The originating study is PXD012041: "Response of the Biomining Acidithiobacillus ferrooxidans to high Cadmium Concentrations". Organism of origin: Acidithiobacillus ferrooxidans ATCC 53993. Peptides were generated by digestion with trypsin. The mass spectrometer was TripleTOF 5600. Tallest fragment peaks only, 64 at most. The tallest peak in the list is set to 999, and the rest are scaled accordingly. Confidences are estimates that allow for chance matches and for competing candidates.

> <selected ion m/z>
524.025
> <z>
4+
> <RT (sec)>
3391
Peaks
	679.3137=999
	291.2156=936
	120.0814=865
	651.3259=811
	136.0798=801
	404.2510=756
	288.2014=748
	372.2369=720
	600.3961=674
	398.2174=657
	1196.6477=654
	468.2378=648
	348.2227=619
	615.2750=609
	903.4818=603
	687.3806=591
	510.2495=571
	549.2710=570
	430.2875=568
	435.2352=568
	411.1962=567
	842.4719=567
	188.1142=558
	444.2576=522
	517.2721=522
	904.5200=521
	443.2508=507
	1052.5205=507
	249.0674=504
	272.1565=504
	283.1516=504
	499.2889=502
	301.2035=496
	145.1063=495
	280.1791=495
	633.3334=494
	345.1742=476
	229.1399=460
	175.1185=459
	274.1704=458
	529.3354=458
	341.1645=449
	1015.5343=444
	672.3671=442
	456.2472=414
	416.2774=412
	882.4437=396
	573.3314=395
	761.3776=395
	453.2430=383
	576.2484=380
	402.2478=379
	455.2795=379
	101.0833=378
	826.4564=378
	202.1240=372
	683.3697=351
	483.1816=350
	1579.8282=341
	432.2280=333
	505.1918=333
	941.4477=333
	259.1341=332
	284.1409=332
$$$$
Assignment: (itraq4)-EHGPNAFYESQELRK(itraq4)
Match confidence: good, 90%
Alternative assignments: nothing close
Elemental formula: C87[13C]6H141N25[15N]2O28
Calculated monoisotopic mass: 2092.0581 Da
Matched intensity: 19%
Bond coverage: 6 of 14
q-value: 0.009
Species: Acidithiobacillus ferrooxidans
Precursor neutral mass: 2092.071 Da
Order not shown by the fragments: E1-G3, N5-A6, Y8-E9, S10-R14
Marked peaks: Imm-F = 120.0814, Imm-Y = 136.0798, b(4)^2 = 283.1516, y(1) = 291.2156, y(2)-NH3 = 430.2875, y(6)-NH3^2 = 444.2576, b(3) = 468.2378, y(9)^2 = 672.3671, y(6) = 904.5200, y(8) = 1196.6477